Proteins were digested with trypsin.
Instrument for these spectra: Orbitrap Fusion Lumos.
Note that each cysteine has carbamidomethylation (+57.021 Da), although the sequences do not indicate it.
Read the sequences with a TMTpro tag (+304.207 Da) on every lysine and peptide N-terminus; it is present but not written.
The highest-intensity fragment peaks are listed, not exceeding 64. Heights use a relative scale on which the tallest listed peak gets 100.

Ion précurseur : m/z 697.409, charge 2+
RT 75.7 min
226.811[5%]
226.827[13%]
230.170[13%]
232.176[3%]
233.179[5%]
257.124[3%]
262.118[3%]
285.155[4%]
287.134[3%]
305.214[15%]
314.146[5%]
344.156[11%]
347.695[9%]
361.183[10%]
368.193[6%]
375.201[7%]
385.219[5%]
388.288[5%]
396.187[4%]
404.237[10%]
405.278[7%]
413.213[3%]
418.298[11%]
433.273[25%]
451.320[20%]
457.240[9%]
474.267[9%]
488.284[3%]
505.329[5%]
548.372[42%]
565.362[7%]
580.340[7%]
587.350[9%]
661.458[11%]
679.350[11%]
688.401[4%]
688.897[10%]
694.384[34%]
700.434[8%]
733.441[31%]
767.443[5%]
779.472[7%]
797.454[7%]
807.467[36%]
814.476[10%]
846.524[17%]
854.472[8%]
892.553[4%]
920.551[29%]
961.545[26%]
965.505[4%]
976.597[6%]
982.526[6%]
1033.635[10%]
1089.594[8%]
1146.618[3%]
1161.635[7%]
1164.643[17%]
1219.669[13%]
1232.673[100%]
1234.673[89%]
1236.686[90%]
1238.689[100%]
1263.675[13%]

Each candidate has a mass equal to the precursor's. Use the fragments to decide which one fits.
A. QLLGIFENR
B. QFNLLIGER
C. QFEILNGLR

B; QFNLLIGER. Matching b and y ions: 4 for A, 12 for B and 4 for C.

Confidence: very strong
Annotated peaks:
807.467  b4+
694.384  b3+
920.551  b5+
961.545  y8+
433.273  b1+
305.214  intact tag
344.156  y3-NH3+
1033.635  b6+
814.476  y7+
688.897  parent-NH3++
361.183  y3+
587.350  y5+
474.267  y4+
457.240  y4-NH3+
700.434  y6+
405.278  a1+
779.472  a4+
375.201  FNL internal
797.454  y7-NH3+
580.340  b2+
892.553  a5+
688.401  parent-H2O++
287.134  y2-NH3+
488.284  FNLL internal